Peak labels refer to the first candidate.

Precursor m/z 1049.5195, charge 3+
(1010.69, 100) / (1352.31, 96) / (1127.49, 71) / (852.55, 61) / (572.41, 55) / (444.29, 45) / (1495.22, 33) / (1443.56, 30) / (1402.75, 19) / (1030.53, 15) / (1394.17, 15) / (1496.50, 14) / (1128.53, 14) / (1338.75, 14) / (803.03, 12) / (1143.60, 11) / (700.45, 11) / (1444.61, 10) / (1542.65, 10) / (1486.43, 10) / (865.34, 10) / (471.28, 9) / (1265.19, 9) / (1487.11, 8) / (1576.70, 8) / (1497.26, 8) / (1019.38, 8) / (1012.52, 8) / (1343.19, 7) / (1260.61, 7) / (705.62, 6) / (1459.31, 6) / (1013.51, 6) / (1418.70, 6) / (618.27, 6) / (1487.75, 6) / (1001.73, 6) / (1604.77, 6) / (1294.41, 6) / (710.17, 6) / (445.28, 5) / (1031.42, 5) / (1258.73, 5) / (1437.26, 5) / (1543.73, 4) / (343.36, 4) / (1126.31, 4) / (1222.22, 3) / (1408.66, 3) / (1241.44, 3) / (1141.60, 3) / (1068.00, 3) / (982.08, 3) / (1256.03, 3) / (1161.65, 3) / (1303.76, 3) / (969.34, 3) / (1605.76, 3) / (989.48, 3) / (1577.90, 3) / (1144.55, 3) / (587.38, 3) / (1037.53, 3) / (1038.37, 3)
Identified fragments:
- y4, 444.29
- y4 13C, 445.28
- b2, 471.28
- y9²⁺, 572.41
- b3, 618.27
- y12²⁺, 803.03
- y13²⁺, 852.55
- b5, 865.34
- y16²⁺, 982.08
- y17²⁺, 1010.69
- y8, 1030.53
- y8 13C, 1031.42
- y18²⁺, 1068.00
- b7, 1127.49
- b7 13C, 1128.53
- y19²⁺, 1141.60
- y9, 1143.60
- y9 13C, 1144.55
- b9, 1241.44
- y21-H2O²⁺, 1256.03
- y10, 1258.73
- y21²⁺, 1265.19
- y22²⁺, 1338.75
- b20-H2O²⁺, 1343.19
- b20²⁺, 1352.31
- y23²⁺, 1402.75
- b21²⁺, 1408.66
- y11, 1418.70
- b22²⁺, 1437.26
- b11, 1443.56
- b11 13C, 1444.61
- b23²⁺, 1486.43
- b12, 1542.65
- b12 13C, 1543.73
- y12, 1604.77
- y12 13C, 1605.76
Top hit: [TMT6plex]-IQFSC[Carbamidomethyl]FDGGSDVWC[Carbamidomethyl]DIGGK[TMT6plex]DLGVR - 99%
Calculated monoisotopic mass: 3145.5367 Da
Mass error: -0.0 ppm
Share of listed intensity explained: 78%
Bonds covered: 18 of 23
From protein: IMP-specific 5'-nucleotidase 1 (ISN1, Q99312)
Position in protein: 366-389
Taxon: Saccharomyces cerevisiae
Measured neutral mass: 3145.537 Da

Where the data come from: Derived from Saccharomyces cerevisiae. Fragment tolerance: 0.5 m/z.